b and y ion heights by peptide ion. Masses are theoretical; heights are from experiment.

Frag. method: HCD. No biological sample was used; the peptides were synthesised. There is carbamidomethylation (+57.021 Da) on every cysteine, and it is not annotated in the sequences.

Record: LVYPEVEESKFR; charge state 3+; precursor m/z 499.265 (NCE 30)
175.119	40	y1
213.160	210	b2
269.161	30	y4^2
322.187	30	y2
447.738	60	y7^2
450.282	20	y3
512.259	70	y8^2
537.314	60	y4
560.785	999	y9^2
642.317	500	y10^2
666.357	90	y5
691.851	10	y11^2
795.400	190	y6
894.468	200	y7
1023.511	140	y8
1120.563	60	y9

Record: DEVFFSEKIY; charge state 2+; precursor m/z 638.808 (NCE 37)
182.081	110	y1
245.077	999	b2
344.145	250	b3
423.260	80	y3
491.214	50	b4
552.303	20	y4
639.335	80	y5
786.403	40	y6
933.472	30	y7
1095.536	10	b9

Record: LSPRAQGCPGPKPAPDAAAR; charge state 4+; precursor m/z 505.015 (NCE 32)
175.119	30	y1
201.123	140	b2
246.156	20	y2
300.659	60	y6^2
317.193	40	y3
383.212	40	y12^3
384.704	20	y8^2
388.230	140	y4
497.277	20	y10^2
503.257	70	y5
525.788	50	y11^2
574.315	320	y12^2
600.310	120	y6
606.313	999	y18^3
635.323	350	y19^3
653.373	10	b6
709.372	20	b14^2
710.394	30	b7
768.400	380	y8
782.388	20	y16^2
815.412	20	b16^2
870.425	40	b8
896.495	10	y9

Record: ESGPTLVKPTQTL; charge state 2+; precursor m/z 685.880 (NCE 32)
132.102	260	y1
217.082	100	b2
233.150	999	y2
274.103	40	b3
361.208	80	y3
450.282	100	y8^2
455.256	200	b9^2
462.256	30	y4
472.204	50	b5
549.332	180	y10^2
559.309	869	y5
585.288	140	b6
620.333	50	b12^2
684.356	160	b7
687.404	959	y6
786.472	779	y7
812.451	20	b8
899.556	310	y8
909.504	20	b9
1000.604	180	y9
1010.552	70	b10
1097.656	100	y10
1138.610	130	b11
1154.678	90	y11
1239.658	30	b12

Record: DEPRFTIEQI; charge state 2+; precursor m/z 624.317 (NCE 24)
132.102	260	y1
245.077	430	b2
260.160	400	y2
373.677	30	b6^2
389.203	130	y3
430.219	60	b7^2
494.740	330	b8^2
498.231	70	b4
502.287	320	y4
558.770	390	b9^2
645.299	40	b5
746.347	210	b6
750.403	30	y6
859.431	869	b7
988.473	999	b8
1003.557	230	y8
1116.532	360	b9

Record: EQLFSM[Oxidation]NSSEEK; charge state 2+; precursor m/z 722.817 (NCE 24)
147.113	50	y1
258.108	390	b2
276.155	90	y2
371.193	190	b3
405.198	40	y3
464.190	30	y8^2
492.230	80	y4
518.261	50	b4
537.724	190	y9^2
579.262	80	y5
594.266	270	y10^2
605.293	10	b5
658.295	20	y11^2
693.305	150	y6
840.340	180	y7
927.372	999	y8
1074.441	669	y9
1187.525	380	y10

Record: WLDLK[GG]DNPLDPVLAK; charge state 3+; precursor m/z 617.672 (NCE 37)
147.113	160	y1
218.150	250	y2
264.181	20	y5^2
300.171	90	b2
331.234	320	y3
415.198	140	b3
426.763	160	y8^2
430.302	50	y4
527.355	999	y5
528.282	50	b4
642.382	380	y6
662.367	20	y11^2
755.466	160	y7
770.420	30	b5
852.519	350	y8
885.446	50	b6
966.562	50	y9
999.489	30	b7
1081.589	80	y10

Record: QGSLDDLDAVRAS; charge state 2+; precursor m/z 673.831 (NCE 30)
106.050	30	y1
177.087	40	y2
186.087	270	b2
273.119	230	b3
333.188	509	y3
386.203	40	b4
432.257	230	y4
501.230	60	b5
503.294	619	y5
616.257	30	b6
618.321	999	y6
621.310	40	b12^2
729.341	20	b7
731.405	549	y7
846.432	789	y8
961.458	969	y9
1074.543	230	y10
1161.575	250	y11
1218.596	170	y12